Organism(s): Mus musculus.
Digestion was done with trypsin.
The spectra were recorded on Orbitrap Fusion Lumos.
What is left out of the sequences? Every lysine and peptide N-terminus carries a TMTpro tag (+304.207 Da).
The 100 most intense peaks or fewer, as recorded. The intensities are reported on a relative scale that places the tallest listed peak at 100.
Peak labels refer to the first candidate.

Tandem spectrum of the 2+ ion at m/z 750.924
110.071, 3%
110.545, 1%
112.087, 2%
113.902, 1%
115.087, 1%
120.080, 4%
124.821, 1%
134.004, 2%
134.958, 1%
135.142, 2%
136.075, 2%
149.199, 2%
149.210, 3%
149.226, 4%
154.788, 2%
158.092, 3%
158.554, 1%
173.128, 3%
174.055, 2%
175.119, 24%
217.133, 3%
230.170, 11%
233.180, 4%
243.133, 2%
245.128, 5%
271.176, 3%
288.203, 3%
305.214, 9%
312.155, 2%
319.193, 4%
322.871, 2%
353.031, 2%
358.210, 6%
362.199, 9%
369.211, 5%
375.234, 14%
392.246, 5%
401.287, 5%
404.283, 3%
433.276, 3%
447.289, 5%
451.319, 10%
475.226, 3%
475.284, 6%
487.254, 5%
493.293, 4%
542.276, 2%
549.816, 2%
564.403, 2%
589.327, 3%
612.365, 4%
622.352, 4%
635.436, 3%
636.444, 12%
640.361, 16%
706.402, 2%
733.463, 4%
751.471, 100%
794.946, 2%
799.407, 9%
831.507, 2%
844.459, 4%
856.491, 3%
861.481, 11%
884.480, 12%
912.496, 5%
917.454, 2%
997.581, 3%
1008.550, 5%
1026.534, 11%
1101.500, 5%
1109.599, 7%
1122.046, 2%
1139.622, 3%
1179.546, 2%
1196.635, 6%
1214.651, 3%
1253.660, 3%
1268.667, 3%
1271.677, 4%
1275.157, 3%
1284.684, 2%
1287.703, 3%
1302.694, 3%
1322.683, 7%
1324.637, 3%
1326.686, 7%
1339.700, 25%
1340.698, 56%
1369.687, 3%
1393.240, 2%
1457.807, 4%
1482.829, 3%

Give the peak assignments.
112.087 -> R-NH3 immonium, 120.080 -> F immonium, 135.142 -> reporter ion, 158.092 -> y1-NH3, 175.119 -> y1, 271.176 -> y2-NH3, 288.203 -> y2, 305.214 -> tag ion, 358.210 -> y3-NH3, 375.234 -> y3, 392.246 -> b1, 475.284 -> b2-H2O, 487.254 -> y4-NH3, 493.293 -> b2, 612.365 -> a3, 622.352 -> b3-H2O, 640.361 -> b3, 844.459 -> y7-NH3, 856.491 -> a5, 861.481 -> y7, 884.480 -> b5, 1008.550 -> y8, 1109.599 -> y9

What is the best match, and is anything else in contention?
* STFPFLESLR [0.99]

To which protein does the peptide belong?
Component of Sp100-rs (Csprs, Q99388), residues 42 to 51; it is shared, with other genes numbering 3.

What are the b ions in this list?
b1, b2, b3 and b5.

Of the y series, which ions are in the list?
y1, y2, y3, y7, y8 and y9.